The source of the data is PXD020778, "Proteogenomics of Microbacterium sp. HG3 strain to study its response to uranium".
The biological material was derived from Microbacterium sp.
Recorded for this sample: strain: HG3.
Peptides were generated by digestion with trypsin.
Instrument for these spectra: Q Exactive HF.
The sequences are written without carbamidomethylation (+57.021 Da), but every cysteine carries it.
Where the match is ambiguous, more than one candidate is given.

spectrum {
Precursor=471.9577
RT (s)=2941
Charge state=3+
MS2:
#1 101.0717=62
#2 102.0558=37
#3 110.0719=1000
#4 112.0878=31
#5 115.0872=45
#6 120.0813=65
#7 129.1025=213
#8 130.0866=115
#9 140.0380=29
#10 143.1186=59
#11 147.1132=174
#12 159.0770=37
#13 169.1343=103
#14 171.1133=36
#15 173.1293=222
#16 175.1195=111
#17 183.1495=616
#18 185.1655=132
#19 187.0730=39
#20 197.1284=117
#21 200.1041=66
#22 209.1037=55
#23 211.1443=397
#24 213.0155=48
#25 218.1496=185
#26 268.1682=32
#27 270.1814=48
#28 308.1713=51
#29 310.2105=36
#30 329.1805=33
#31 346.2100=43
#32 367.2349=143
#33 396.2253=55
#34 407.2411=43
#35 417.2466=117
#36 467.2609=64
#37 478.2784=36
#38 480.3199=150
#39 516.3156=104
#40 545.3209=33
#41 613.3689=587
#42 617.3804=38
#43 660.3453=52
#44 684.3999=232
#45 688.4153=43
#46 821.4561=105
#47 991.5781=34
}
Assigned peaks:
101.0717	immonium Q
110.0719	immonium H
129.1025	y1-H2O
130.0866	y1-NH3
143.1186	internal GI-CO
147.1132	y1
169.1343	internal PV-CO
171.1133	internal GI
183.1495	a2
197.1284	internal PV
200.1041	internal AQ
209.1037	internal HA
211.1443	b2
218.1496	y2
268.1682	internal APV
270.1814	internal LVG
308.1713	internal GIH
329.1805	y3-NH3
346.2100	y3
367.2349	internal PLVG
396.2253	internal PVAQ
407.2411	internal VGIH
417.2466	y4
467.2609	internal PVAQA
480.3199	b5
516.3156	y5
613.3689	y6
617.3804	internal PLVGIH
684.3999	y7
991.5781	y10
Best match: LPLVGIHAPVAQAK
Assignment confidence: 99%
Other contenders: n/a
Modifications: none; Elemental formula: C66H112N18O16; Calculated mass: 1412.8504 Da; Precursor mass error: +0.6 ppm; Neutral mass: 1412.851 Da